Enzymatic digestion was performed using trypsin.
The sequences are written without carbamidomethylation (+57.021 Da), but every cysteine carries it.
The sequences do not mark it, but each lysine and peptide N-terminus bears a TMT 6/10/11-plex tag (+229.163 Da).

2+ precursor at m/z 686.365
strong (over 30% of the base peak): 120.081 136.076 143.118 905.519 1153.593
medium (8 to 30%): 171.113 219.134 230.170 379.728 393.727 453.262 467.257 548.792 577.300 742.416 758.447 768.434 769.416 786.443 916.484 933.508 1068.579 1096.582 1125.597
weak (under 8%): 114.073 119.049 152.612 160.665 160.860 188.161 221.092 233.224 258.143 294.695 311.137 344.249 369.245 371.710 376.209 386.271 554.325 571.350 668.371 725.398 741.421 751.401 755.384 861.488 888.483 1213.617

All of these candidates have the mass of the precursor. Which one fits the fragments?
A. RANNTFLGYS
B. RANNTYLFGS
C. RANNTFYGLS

C. b and y ions matched: 6 for A, 4 for B and 11 for C.

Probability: 99%
Identified fragments: 136.08 -> imm. Y, 120.08 -> imm. F, 905.52 -> a(6), 143.12 -> internal-GL-CO, 1153.59 -> b(8), 933.51 -> b(6), 577.30 -> b(8)++, 393.73 -> b(5)++, 1068.58 -> a(7), 467.26 -> b(6)++, 786.44 -> b(5), 171.11 -> internal-GL, 1125.60 -> a(8), 758.45 -> a(5), 769.42 -> b(5)-NH3, 916.48 -> b(6)-NH3, 768.43 -> b(5)-H2O, 219.13 -> y(2), 230.17 -> cleaved tag, 548.79 -> b(7)++, 1096.58 -> b(7), 668.37 -> b(4)-NH3, 221.09 -> internal-YG, 386.27 -> b(1), 311.14 -> internal-FY, 554.33 -> b(3)-NH3, 258.14 -> y(3)-H2O, 571.35 -> b(3)